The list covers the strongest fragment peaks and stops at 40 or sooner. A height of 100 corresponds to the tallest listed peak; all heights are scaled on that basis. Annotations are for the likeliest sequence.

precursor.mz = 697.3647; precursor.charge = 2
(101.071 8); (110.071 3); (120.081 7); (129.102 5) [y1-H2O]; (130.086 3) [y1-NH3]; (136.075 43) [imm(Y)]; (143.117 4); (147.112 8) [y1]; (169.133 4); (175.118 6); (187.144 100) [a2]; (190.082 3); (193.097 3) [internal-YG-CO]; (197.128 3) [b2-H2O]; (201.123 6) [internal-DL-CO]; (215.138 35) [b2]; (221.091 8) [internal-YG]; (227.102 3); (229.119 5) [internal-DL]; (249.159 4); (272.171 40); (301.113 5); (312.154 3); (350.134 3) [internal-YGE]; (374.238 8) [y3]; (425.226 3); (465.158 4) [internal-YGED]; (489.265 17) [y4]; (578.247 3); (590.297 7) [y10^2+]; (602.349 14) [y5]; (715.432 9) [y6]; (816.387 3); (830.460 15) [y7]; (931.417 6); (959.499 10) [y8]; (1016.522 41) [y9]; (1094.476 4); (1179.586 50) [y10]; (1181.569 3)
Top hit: TLYGEDLIDNLK [99%]
PTMs: none
Intensity explained: 78%
Observed mass: 1392.715 Da

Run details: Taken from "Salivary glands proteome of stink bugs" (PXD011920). Comparative proteomics of salivary glands from two phytophagous stink bugs, the invasive brown marmorated stink bug and the native southern green stink bug, to characterise salivary proteins potentially involved in plant-insect interactions. Salivary glands were dissected from mature females of each species and analysed by LC-MS/MS. Conditions of this sample: material: salivary glands (mature females); extract: soluble protein, trypsin digest. Digest: trypsin. Instrument: Q Exactive Plus.